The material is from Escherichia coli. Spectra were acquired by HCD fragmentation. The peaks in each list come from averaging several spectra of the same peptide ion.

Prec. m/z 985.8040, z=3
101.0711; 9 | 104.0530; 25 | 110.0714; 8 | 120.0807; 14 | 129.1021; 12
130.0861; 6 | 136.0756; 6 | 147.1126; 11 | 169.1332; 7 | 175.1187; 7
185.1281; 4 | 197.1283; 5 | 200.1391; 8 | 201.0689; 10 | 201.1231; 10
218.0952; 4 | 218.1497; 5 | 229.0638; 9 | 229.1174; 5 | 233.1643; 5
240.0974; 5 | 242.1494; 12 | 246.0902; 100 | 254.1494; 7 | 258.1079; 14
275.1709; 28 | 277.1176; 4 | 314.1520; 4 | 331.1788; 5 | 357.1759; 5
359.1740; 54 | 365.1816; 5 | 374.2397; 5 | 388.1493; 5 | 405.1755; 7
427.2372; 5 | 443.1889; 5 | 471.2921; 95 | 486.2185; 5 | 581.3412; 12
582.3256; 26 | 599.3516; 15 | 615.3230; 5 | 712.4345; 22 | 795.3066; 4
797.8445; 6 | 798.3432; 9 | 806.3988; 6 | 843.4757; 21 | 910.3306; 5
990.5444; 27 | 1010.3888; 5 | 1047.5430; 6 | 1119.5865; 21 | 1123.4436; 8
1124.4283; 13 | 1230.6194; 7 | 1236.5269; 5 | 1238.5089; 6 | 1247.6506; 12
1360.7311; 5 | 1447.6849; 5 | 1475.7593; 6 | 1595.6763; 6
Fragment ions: 147.1126: y1 +K, 218.1497: y2 +A, 275.1709: y3 +G, 374.2397: y4 +V, 471.2921: y5 +P, 599.3516: y6 +Q, 712.4345: y7 +I, 843.4757: y8 +M, 990.5444: y9 +F, 1119.5865: y10 +E, 1247.6506: y11 +Q, 1360.7311: y12 +I, 1475.7593: y13 +D, 246.0902: b2 +MN, 359.1740: b3 +I, 1595.6763: b15, 798.3432: b15++, 129.1021: y1-H2O, 130.0861: y1-NH3, 200.1391: y2-H2O, 201.1231: y2-NH3, 582.3256: y6-NH3, 1230.6194: y11-NH3, 615.3230: y11-H2O++, 229.0638: b2-NH3, 218.0952: a2, 331.1788: a3, 169.1332: internal PV-CO, 197.1283: internal PV, 229.1174: internal IN[Deamidated], 240.0974: internal QE-H2O, 242.1494: internal IQ, 254.1494: internal PVG, 258.1079: internal QE, 277.1176: internal EF, 357.1759: internal DIQ, 405.1755: internal QEF, 443.1889: internal DNNV, 486.2185: internal DIQE, 101.0711: immonium Q, 104.0530: immonium M, 110.0714: immonium H, 120.0807: immonium F
Peptide call: MNIIN[Deamidated]GGEHADNNVDIQEFMIQPVGAK
Match probability: 70%
Competing matches: MNIINGGEHADN[Deamidated]NVDIQEFMIQPVGAK (15%); MNIINGGEHADNN[Deamidated]VDIQEFMIQPVGAK (15%)
These differ only in where the modification sits.
From protein: Enolase (eno, P0A6P9)
Protein positions: 151-177
Protein's organism: Escherichia coli